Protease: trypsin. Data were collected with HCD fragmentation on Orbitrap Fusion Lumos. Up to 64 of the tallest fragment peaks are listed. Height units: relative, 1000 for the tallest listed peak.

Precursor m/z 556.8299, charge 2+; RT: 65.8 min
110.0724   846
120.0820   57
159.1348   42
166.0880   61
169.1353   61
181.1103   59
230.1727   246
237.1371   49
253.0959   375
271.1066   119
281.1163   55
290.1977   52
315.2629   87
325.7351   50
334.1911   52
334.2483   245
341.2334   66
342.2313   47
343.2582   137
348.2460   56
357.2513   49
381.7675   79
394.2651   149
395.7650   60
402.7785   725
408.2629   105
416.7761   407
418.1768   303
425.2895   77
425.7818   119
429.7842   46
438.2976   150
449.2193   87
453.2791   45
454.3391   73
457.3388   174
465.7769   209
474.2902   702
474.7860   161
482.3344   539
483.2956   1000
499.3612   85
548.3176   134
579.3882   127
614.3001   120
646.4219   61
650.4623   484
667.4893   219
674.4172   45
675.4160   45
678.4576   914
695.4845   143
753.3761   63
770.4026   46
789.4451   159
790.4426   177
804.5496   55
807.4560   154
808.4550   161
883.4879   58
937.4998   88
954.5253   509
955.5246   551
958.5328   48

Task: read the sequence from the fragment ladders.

In neutral form, the 2+ precursor at m/z 556.8299 has a mass of 1111.645 Da.

y series, C-terminal end first, starting from the mass of water plus a proton (19.018):
y1 166.0880: +147.0702 = F
y2 281.1163: +115.0283 = D
y3 418.1768: +137.0605 = H
y5 614.3001: +196.1233 = tentatively P + V, order unknown
y6 770.4026: +156.1025 = R
Last y ion to MH+: 342.25 = L/I with the terminal +229.16

b series | from N-terminus | start H+ (1.007):
b1 343.2582: +342.2509 = L/I with the terminal +229.16
b2 499.3612: +156.1030 = R
b4 695.4845: +196.1233 = tentatively P + V, order unknown
The whole peptide (MH+ - H2O) lies 399.16 above the last b ion, matching an open gap

So far the sequence reads (+229.16)-LR[196.1233]HDF, with masses in place of the unread parts. Each L may be isoleucine.

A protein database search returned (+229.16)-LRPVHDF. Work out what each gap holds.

196.1233: PV, 196.121 by calculation
Its calculated mass is 1111.634 Da, and the precursor gives 1111.645.

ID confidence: 0.90
Ion assignments:
110.07: H immonium
120.08: F immonium
166.09: y1
230.17: intact tag
237.14: internal VH
253.10: internal HD
281.12: y2
315.26: a1
334.19: internal PVH
343.26: b1
348.25: b4++
408.26: b5-NH3++
416.78: b5++
418.18: y3
449.22: internal PVHD
465.78: b6-NH3++
474.29: b6++
482.33: b2-NH3
499.36: b2
548.32: parent-NH3++
579.39: b3-NH3
614.30: y5
667.49: a4
678.46: b4-NH3
695.48: b4
753.38: y6-NH3
770.40: y6